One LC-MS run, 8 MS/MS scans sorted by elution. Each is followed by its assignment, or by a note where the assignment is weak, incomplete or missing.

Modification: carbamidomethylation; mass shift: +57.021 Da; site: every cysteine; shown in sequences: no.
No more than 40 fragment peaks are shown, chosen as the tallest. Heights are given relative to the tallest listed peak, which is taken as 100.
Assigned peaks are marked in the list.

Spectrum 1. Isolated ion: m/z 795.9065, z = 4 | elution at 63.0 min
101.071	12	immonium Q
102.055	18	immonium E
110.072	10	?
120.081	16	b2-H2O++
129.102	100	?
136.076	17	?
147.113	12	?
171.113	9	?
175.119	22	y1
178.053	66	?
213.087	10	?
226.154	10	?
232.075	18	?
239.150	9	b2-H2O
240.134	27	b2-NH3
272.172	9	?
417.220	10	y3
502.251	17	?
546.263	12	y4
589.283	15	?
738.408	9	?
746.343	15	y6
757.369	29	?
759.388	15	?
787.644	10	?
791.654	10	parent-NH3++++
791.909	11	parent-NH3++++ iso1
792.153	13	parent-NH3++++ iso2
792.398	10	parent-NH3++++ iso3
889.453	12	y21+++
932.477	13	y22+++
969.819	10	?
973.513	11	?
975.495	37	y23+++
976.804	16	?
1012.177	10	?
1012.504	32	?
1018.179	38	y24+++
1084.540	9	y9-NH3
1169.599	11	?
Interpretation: KQEELQQLEQQRRQQEELLAEENQR
Chance of being right: 90%
Monoisotopic mass: 3179.5919 Da; Protein match: Plectin (PLEC, Q15149); Neutral mass: 3179.597 Da

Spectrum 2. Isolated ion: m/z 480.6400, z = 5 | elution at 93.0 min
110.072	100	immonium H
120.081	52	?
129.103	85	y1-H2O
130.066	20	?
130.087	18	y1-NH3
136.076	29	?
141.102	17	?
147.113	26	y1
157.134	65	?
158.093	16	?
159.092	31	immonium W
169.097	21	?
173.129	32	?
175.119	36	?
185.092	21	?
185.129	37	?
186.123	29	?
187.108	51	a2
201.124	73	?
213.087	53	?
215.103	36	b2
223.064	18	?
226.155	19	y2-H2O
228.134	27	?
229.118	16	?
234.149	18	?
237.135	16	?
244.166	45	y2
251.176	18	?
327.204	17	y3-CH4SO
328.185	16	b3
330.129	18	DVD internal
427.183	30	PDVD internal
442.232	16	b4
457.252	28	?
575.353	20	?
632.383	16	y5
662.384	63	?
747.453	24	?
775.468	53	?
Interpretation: VDINAPDVDVHGPDWHLKM(+15.99)PK
Chance of being right: 90%
Monoisotopic mass: 2398.1740 Da; Protein match: Neuroblast differentiation-associated protein AHNAK (AHNAK, Q09666); Neutral mass: 2398.164 Da

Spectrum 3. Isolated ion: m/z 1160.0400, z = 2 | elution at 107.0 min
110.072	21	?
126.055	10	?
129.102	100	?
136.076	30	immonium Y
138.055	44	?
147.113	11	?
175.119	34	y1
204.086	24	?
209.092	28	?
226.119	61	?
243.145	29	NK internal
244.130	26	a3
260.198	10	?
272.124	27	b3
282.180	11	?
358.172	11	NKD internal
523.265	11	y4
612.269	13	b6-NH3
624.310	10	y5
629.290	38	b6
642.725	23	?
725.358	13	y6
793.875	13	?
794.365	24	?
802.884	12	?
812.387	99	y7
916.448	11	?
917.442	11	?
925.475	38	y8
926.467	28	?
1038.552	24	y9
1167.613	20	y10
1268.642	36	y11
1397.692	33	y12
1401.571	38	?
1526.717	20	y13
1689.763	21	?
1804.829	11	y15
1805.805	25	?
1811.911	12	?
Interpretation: DGVNKDYEETELISTTANYR picked at isotope +1
Chance of being right: 85%
Monoisotopic mass: 2317.0710 Da; Protein match: Protein Red (IK, Q13123); Neutral mass: 2318.065 Da (M+1 peak)

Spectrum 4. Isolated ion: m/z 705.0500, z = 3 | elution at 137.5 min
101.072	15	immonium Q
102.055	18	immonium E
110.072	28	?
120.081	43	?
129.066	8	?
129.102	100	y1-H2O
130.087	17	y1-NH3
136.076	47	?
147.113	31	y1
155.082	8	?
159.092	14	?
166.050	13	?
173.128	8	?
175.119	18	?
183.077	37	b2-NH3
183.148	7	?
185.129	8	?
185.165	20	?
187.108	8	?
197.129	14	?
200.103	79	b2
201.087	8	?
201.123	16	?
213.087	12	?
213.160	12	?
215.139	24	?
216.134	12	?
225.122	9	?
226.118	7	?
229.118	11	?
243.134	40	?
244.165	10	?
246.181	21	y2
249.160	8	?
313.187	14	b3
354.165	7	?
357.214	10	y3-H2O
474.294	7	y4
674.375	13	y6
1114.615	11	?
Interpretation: AQLELEVSKAQQ(+0.98)LAEVEVK
Chance of being right: 35%
Alternative assignments: AQLELEVSKAQ(+0.98)QLAEVEVK [35%]; AQLELEVSKAQQLAEVEVK picked at isotope +1 [20%]
Protein match: Major vault protein (MVP, Q14764); Neutral mass: 2112.128 Da

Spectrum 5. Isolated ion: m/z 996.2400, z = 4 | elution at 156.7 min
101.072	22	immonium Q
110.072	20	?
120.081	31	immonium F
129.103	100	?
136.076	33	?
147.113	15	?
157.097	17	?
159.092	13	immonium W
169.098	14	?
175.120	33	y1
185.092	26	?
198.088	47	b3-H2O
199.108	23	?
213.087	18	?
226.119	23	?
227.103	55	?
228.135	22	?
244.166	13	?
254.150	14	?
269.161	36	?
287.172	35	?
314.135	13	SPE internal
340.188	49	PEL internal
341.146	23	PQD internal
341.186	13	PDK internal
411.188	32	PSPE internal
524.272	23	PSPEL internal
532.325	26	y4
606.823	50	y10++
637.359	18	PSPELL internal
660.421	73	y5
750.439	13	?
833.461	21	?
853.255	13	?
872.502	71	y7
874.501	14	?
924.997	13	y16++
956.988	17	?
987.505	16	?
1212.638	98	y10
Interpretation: GTGVQSEGTWESQRQDSDALPSPELLPQDPDKPFLR picked at isotope +1
Chance of being right: 60%
Neutral mass: 3980.931 Da (M+1 peak)

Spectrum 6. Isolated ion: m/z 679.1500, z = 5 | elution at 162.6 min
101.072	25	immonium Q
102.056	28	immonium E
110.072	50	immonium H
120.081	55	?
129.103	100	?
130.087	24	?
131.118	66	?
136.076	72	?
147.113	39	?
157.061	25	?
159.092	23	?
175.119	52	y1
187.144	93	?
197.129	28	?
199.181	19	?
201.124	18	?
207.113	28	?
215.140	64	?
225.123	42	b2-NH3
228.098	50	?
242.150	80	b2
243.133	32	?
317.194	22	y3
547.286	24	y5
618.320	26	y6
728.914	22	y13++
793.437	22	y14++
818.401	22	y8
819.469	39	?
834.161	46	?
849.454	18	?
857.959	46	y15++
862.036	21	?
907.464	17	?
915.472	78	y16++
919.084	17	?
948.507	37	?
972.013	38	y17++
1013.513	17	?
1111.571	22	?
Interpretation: LQLEETDHQKNLLDEELQRLKAEATEAAR
Chance of being right: 90%
Monoisotopic mass: 3390.7379 Da; Protein match: Plectin (PLEC, Q15149); Neutral mass: 3390.714 Da

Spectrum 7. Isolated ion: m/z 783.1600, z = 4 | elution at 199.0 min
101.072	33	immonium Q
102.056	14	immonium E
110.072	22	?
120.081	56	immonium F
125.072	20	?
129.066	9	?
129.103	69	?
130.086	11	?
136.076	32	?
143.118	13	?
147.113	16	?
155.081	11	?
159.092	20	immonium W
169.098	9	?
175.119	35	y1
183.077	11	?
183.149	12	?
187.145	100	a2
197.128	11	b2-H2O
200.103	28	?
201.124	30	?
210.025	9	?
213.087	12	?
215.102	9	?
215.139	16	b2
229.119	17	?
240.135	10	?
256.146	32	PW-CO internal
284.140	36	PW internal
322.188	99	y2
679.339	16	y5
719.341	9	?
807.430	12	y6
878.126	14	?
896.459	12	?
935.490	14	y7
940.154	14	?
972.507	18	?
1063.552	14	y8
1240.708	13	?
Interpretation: TIPWLEDRVPQKTIQEMQQKLEDFR picked at isotope +1
Chance of being right: 85%
Monoisotopic mass: 3127.6125 Da; Protein match: Alpha-actinin-4 (ACTN4, O43707); Neutral mass: 3128.611 Da (M+1 peak)

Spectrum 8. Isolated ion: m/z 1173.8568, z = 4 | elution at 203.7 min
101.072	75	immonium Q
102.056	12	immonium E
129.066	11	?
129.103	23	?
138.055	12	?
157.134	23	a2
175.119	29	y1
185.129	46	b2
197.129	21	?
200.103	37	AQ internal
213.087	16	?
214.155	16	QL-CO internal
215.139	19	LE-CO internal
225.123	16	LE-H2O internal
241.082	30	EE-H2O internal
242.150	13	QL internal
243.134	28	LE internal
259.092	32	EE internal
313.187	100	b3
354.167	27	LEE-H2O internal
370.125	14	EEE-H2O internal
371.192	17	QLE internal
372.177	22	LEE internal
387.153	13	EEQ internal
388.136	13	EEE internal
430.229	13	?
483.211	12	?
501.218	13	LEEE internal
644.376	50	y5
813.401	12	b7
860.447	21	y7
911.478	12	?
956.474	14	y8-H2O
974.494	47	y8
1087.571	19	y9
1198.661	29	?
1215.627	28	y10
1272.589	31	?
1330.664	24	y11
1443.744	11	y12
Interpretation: IAQLEEELEEEQGNTELINDRLKKANLQIDQINTDLNLER
Chance of being right: 90%
Monoisotopic mass: 4691.3890 Da; Protein match: Myosin-9 (MYH9, P35579); Neutral mass: 4691.398 Da

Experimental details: Derived from Homo sapiens. The sample: material: peripheral blood mononuclear cells; treatment: inflammatory stimulation plus dexamethasone; extract: nuclear proteins; method: Q Exactive LC-MS/MS. Digestion of the proteins employed trypsin. For these spectra the fragmentation method was HCD.